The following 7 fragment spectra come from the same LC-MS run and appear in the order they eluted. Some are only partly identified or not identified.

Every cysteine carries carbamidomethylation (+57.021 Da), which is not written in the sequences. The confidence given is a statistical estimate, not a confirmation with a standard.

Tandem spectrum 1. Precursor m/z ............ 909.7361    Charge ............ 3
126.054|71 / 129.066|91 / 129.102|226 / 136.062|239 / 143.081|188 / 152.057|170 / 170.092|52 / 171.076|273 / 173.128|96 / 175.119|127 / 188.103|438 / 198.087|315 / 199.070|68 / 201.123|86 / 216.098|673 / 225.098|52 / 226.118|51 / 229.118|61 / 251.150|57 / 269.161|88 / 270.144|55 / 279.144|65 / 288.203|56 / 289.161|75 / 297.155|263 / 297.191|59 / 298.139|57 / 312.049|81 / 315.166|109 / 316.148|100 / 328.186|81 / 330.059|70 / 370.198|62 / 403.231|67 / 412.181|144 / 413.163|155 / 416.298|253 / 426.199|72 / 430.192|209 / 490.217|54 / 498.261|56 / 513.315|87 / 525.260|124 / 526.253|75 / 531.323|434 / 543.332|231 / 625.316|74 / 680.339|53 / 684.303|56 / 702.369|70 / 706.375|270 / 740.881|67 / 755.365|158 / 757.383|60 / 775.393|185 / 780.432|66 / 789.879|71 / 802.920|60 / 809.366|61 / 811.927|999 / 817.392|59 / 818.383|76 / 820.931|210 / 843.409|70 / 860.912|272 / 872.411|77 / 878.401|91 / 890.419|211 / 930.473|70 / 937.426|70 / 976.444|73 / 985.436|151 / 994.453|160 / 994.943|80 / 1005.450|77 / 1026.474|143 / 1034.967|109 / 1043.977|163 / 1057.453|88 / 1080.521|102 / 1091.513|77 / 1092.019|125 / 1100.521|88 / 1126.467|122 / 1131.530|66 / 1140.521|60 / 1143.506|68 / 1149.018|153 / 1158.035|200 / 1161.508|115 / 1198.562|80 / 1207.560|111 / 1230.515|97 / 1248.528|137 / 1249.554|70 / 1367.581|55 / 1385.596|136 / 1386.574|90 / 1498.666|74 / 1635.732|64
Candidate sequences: {"NTVDLVNTHHLHSSS(+79.97)DDEDDRLK": "85%", "NTVDLVNTHHLHSS(+79.97)SDDEDDRLK": "10%"}
Too few site-determining ions to place the modification firmly.
Labelled peaks under the best match: 216.098 is b2; 188.103 is a2; 531.323 is y4; 198.087 is b2-H2O; 297.155 is b3-H2O; 416.298 is y3; 129.102 is y1-H2O; 890.419 is y7; 430.192 is b4; 1158.035 is y20-H3PO4 2+; 775.393 is y6; 1043.977 is y18-H3PO4 2+; 994.453 is y17-H3PO4 2+; 413.163 is b4-NH3; 412.181 is b4-H2O; 1248.528 is y11-H3PO4; 1385.596 is y12-H3PO4; 1161.508 is y10-H3PO4; 1207.560 is y21-H3PO4 2+; 315.166 is b3; 316.148 is int(TVD); 173.128 is int(TV-CO); 1100.521 is y19-H3PO4 2+; 513.315 is y4-H2O; 201.123 is int(TV); 328.186 is int(VDL); 872.411 is y7-H2O; 1005.450 is y8; 526.253 is b5-NH3; 1498.666 is y13-H3PO4; 625.316 is b6-NH3; 937.426 is y16-H3PO4 2+; 199.070 is b2-NH3; 1635.732 is y14-H3PO4; 229.118 is int(DL); 757.383 is y6-H2O; 251.150 is int(HL); 298.139 is b3-NH3; 490.217 is int(NTHH); 225.098 is int(HS)

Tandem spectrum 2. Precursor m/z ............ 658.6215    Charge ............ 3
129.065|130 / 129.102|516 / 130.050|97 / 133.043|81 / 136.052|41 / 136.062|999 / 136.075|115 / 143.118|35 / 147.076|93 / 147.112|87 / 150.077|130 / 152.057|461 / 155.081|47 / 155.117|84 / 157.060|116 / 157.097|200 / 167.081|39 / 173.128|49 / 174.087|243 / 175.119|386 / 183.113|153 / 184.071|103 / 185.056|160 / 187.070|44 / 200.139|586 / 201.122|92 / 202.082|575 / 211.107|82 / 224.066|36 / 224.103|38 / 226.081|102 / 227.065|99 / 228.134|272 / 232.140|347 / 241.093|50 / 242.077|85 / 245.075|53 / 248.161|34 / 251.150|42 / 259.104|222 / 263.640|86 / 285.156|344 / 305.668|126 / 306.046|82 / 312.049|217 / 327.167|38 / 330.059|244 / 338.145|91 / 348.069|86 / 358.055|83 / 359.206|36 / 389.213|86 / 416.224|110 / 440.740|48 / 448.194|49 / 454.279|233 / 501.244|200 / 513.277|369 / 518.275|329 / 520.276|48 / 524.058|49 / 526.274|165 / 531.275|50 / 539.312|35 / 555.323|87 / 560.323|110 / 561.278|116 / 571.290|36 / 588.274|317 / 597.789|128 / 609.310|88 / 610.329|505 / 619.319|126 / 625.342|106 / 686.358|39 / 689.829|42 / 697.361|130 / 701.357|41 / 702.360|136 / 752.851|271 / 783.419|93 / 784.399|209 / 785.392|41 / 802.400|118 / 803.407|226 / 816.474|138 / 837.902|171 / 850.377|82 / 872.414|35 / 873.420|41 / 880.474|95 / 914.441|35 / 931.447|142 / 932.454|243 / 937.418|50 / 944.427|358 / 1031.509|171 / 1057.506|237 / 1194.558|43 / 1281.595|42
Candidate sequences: {"NSGLGS(+79.97)PSHLCSSPPGPSR": "99%"}
Labelled peaks: 202.082 is b2; 610.329 is y6; 175.119 is y1; 513.277 is y5; 944.427 is y9; 228.134 is int(GLG); 752.851 is y15-H3PO4 2+; 932.454 is b10-H3PO4; 174.087 is a2; 1057.506 is y10; 259.104 is b3; 784.399 is y8; 837.902 is y17-H3PO4 2+; 185.056 is b2-NH3; 697.361 is y7; 597.789 is y11 2+; 305.668 is y6 2+; 416.224 is y4; 184.071 is b2-H2O; 242.077 is b3-NH3; 133.043 is imm C(cam); 241.093 is b3-H2O; 1194.558 is y11; 1281.595 is y12; 689.829 is y13 2+; 359.206 is y3
Looks chimeric with: GVQVETISPGDGR, 2+, precursor 657.84. Ions: 157.097 is b2; 232.140 is y2; 285.156 is b3; 501.244 is y5; 588.274 is y6; 701.357 is y7; 802.400 is y8; 931.447 is y9

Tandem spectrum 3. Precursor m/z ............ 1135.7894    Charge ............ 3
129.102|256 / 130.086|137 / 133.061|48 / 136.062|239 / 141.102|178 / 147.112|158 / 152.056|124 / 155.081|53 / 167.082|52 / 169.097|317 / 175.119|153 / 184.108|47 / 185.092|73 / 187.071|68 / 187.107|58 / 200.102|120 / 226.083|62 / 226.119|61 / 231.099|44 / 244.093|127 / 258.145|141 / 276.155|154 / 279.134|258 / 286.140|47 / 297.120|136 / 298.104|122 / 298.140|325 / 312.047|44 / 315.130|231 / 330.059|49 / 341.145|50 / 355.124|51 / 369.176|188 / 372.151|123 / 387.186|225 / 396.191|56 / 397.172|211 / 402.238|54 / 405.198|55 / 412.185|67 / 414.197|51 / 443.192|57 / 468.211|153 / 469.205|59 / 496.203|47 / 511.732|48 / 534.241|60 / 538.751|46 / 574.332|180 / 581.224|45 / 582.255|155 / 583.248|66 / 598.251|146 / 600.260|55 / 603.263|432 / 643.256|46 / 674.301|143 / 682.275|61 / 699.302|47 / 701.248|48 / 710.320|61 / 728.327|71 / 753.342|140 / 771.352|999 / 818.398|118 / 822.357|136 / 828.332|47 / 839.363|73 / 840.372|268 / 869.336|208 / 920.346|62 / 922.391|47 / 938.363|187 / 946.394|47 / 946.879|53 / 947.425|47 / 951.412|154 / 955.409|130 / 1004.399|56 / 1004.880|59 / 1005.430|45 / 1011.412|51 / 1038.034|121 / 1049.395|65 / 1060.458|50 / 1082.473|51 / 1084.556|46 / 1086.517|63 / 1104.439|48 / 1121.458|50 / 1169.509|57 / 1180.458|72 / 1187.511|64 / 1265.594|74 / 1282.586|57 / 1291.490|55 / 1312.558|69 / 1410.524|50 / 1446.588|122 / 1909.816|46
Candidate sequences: {"QADVADQQTTELPAENGETENQS(+79.97)PAS(+79.97)EEEK": "99%"}
Labelled peaks: 771.352 is y7-H3PO4; 603.263 is y5-H3PO4; 298.140 is int(PAE); 169.097 is int(PA); 129.102 is y1-H2O; 315.130 is b3; 387.186 is y3-H2O; 397.172 is b4-NH3; 869.336 is y7; 938.363 is y8-H3PO4; 141.102 is int(PA-CO); 147.112 is y1; 582.255 is b6-H2O; 276.155 is y2; 468.211 is b5-NH3; 598.251 is int(PAENGE); 674.301 is y6-H3PO4; 258.145 is y2-H2O; 130.086 is y1-NH3; 297.120 is b3-H2O; 244.093 is int(DQ); 372.151 is int(DQQ); 298.104 is b3-NH3; 200.102 is b2; 839.363 is b8-NH3; 1180.458 is y10-H3PO4; 728.327 is b7; 187.071 is int(AD); 412.185 is int(PAEN); 1187.511 is b11; 920.346 is y16-H3PO4 2+; 710.320 is b7-H2O; 534.241 is y4; 469.205 is int(PAENG); 1282.586 is b12-H2O; 1169.509 is b11-H2O; 396.191 is b4-H2O; 1004.399 is y18-H3PO4 2+; 600.260 is b6; 405.198 is y3; 414.197 is b4; 1410.524 is y12-H3PO4; 701.248 is y5; 286.140 is int(ADV); 231.099 is int(TE)

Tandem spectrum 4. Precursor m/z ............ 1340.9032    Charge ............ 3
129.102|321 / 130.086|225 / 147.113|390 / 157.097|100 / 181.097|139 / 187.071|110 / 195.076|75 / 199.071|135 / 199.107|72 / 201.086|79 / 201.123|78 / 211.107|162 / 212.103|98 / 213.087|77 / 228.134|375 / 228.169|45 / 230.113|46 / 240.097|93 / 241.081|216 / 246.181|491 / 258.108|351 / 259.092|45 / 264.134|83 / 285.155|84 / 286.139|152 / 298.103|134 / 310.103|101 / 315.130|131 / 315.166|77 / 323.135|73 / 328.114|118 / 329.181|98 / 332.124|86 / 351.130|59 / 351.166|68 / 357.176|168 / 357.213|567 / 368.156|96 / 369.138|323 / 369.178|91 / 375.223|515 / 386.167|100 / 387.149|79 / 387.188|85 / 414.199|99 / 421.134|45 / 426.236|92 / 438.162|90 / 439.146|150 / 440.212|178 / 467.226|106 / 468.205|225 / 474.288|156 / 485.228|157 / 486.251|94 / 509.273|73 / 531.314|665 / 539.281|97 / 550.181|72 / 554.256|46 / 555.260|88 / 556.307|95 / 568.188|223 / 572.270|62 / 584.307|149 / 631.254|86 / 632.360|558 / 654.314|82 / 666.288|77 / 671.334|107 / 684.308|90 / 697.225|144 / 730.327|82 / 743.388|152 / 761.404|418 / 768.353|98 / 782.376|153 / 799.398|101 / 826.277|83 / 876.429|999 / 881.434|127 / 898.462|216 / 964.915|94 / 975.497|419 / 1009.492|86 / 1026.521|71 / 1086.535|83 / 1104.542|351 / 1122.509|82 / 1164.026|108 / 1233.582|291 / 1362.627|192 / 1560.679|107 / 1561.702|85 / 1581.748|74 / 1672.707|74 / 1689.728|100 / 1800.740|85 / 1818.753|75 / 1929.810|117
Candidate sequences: {"VQGEAVSNIQENTQT(+79.97)PTVQEES(+79.97)EEEEVDETGVEVK": "60%", "VQGEAVSNIQENT(+79.97)QTPTVQEES(+79.97)EEEEVDETGVEVK": "15%", "VQGEAVSNIQENTQT(+79.97)PT(+79.97)VQEESEEEEVDETGVEVK": "10%"}
Too few site-determining ions to place the modification firmly.
Labelled peaks under the best match: 876.429 is y8; 531.314 is y5; 357.213 is y3-H2O; 632.360 is y6; 375.223 is y3; 246.181 is y2; 975.497 is y9; 761.404 is y7; 147.113 is y1; 228.134 is b2; 258.108 is int(QE); 1104.542 is y10; 369.138 is int(QEE-H2O); 129.102 is y1-H2O; 1233.582 is y11; 468.205 is b5-NH3; 130.086 is y1-NH3; 241.081 is int(EE-H2O); 898.462 is b9; 1362.627 is y12; 357.176 is int(VQE); 211.107 is b2-NH3; 474.288 is y4; 286.139 is int(GVE); 743.388 is y7-H2O; 584.307 is b6; 181.097 is int(PT-H2O); 315.130 is int(QGE); 881.434 is b9-NH3; 187.071 is int(GE); 671.334 is b7; 1560.679 is y14-H3PO4; 467.226 is b5-H2O; 157.097 is int(GV); 386.167 is int(QGEA); 1689.728 is y15-H3PO4; 414.199 is b4; 768.353 is b8-NH3; 329.181 is int(TVQ); 212.103 is int(TQ-H2O); 556.307 is a6; 240.097 is int(QE-H2O); 426.236 is int(PTVQ); 1009.492 is b10-NH3; 387.188 is int(EAVS); 285.155 is b3; 1086.535 is y10-H2O; 1122.509 is y20-H3PO4 2+; 654.314 is b7-NH3; 387.149 is int(QEE); 201.086 is int(EA); 201.123 is int(TV); 315.166 is int(SNI); 1581.748 is b15-H3PO4; 199.107 is int(PT); 1026.521 is b10; 230.113 is int(TQ); 228.169 is y2-H2O; 259.092 is int(EE)

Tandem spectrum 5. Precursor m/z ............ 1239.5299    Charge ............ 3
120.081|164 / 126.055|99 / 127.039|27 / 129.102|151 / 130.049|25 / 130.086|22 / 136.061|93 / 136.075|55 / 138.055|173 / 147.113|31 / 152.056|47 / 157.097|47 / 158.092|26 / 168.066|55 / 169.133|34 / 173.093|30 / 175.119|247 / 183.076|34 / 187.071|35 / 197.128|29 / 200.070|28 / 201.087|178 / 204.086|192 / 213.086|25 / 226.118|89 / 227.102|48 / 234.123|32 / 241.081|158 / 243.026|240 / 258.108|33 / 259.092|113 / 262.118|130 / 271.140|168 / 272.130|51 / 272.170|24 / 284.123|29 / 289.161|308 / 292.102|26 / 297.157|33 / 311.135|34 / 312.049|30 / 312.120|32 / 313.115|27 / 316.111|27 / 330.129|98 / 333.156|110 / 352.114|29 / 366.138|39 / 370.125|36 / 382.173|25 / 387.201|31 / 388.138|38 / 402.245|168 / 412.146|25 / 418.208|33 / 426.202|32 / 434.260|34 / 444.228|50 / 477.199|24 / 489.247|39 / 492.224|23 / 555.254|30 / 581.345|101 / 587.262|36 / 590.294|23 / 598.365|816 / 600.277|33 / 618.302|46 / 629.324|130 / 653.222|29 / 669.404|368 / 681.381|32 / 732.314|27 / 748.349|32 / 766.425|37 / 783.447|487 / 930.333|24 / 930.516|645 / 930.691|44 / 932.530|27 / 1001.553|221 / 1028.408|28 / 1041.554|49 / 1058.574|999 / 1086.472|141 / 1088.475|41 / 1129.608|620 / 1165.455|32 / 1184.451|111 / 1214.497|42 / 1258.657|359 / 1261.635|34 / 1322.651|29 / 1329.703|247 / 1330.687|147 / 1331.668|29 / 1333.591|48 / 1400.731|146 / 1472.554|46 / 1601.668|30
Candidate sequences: {"GVNFAEEPMRSDS(+79.97)ENGEEEEAAEAGAFNAPVINR": "90%", "GVNFAEEPMRS(+79.97)DSENGEEEEAAEAGAFNAPVINR": "5%"}
Too few site-determining ions to place the modification firmly.
Labelled peaks under the best match: 1058.574 is y10; 598.365 is y5; 930.516 is y8; 1129.608 is y11; 783.447 is y7; 669.404 is y6; 1258.657 is y12; 289.161 is y2; 1329.703 is y13; 175.119 is y1; 1001.553 is y9; 201.087 is int(AE); 402.245 is y3; 271.140 is b3; 120.081 is imm F; 241.081 is int(EE-H2O); 129.102 is a2; 1400.731 is y14; 262.118 is int(NF); 259.092 is int(EE); 333.156 is int(NFA); 581.345 is y5-NH3; 330.129 is int(AEE); 1041.554 is y10-NH3; 1333.591 is b12; 227.102 is int(EP); 157.097 is b2; 489.247 is b5; 388.138 is int(EEE); 766.425 is y7-NH3; 370.125 is int(EEE-H2O); 587.262 is int(PMRSD); 187.071 is int(GE); 169.133 is int(PV-CO); 183.076 is int(AE-H2O); 600.277 is b6-H2O; 418.208 is b4; 258.108 is int(EAG); 234.123 is int(NF-CO); 312.120 is int(AEE-H2O); 173.093 is int(AE-CO); 197.128 is int(PV); 316.111 is int(GEE); 158.092 is y1-NH3; 477.199 is int(FAEE)

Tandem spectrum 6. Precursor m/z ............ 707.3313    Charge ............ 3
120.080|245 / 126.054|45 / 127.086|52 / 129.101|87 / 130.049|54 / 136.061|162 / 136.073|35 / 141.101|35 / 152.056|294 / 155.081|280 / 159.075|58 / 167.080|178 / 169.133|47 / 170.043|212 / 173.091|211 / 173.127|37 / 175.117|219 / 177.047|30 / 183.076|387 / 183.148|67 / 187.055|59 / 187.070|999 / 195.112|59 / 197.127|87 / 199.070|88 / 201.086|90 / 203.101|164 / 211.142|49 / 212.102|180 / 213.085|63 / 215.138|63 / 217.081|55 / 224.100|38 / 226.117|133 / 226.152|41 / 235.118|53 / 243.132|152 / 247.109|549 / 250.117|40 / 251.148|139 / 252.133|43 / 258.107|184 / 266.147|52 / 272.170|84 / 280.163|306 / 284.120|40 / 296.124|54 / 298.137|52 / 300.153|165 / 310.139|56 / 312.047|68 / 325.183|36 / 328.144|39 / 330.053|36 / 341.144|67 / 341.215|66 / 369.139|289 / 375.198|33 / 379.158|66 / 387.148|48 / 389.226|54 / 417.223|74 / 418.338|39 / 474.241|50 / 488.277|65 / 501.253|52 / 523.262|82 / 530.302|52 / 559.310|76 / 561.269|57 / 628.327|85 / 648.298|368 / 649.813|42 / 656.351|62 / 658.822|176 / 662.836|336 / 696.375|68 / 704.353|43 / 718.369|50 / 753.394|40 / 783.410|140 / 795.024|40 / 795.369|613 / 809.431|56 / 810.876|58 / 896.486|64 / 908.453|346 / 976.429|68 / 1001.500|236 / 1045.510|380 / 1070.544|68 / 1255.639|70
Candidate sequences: {"EAGELPTS(+79.97)PLHLFSSANNR": "98%"}
Labelled peaks: 795.369 is y7; 183.076 is b2-H2O; 1045.510 is y9; 648.298 is y6; 908.453 is y8; 662.836 is y12-H3PO4 2+; 369.139 is b4-H2O; 120.080 is imm F; 175.117 is y1; 173.091 is a2; 258.107 is b3; 300.153 is int(GEL); 201.086 is b2; 628.327 is y11 2+; 523.262 is y9 2+; 1255.639 is y11; 810.876 is y14 2+; 561.269 is y5; 474.241 is y4; 387.148 is b4

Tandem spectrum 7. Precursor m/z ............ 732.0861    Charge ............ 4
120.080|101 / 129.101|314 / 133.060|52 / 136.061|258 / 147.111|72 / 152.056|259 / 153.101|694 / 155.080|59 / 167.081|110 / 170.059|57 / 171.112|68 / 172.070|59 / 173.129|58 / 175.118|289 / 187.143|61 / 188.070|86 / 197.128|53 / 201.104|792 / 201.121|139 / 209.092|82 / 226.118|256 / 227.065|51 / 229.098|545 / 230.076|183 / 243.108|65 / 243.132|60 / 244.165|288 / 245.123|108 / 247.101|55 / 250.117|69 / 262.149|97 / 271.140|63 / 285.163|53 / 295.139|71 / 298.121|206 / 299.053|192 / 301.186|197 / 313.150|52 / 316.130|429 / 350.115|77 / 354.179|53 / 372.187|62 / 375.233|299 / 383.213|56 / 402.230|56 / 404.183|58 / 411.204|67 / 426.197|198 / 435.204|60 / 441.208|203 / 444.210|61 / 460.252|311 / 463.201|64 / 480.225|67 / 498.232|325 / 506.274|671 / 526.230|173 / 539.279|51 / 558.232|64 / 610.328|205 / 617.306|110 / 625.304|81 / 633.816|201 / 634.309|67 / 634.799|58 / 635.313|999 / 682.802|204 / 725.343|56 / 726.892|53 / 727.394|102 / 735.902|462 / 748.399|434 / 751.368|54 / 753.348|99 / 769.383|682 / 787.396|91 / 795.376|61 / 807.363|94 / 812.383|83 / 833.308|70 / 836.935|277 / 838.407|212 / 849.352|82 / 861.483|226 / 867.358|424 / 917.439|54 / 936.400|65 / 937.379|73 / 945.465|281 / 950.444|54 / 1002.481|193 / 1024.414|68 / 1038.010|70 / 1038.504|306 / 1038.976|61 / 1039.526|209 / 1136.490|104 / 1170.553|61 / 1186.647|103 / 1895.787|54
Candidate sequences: {"DKQS(+79.97)PSQANGCSDQRPIDILEMLSR": "95%", "DKQSPS(+79.97)QANGCSDQRPIDILEMLSR": "5%"}
Too few site-determining ions to place the modification firmly.
Labelled peaks under the best match: 635.313 is y5; 506.274 is y4; 735.902 is y12 2+; 748.399 is y6; 498.232 is b10-H3PO4 2+; 375.233 is y3; 175.118 is y1; 945.465 is y16 2+; 836.935 is y14 2+; 226.118 is b2-H2O; 861.483 is y7; 441.208 is b4-H3PO4; 1002.481 is y17 2+; 617.306 is y5-H2O; 245.123 is y2-NH3; 1186.647 is y10; 727.394 is y12-NH3 2+; 753.348 is b7-H3PO4; 262.149 is y2; 807.363 is b21 3+; 1038.010 is y18 2+; 833.308 is b7-H2O; 1024.414 is b18-NH3 2+; 243.108 is int(ANG); 372.187 is b3; 726.892 is y12-H2O 2+; 354.179 is b3-H2O; 313.150 is b6-H3PO4 2+

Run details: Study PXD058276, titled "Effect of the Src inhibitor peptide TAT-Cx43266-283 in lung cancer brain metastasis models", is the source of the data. This one is from Mus musculus. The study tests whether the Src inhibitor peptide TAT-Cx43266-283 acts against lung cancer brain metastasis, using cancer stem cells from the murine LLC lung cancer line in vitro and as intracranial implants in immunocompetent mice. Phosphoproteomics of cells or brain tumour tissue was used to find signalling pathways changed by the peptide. Sample conditions: extract: phosphopeptides (titanium dioxide enrichment). Peptides were generated by digestion with trypsin. Acquisition was done on Q Exactive.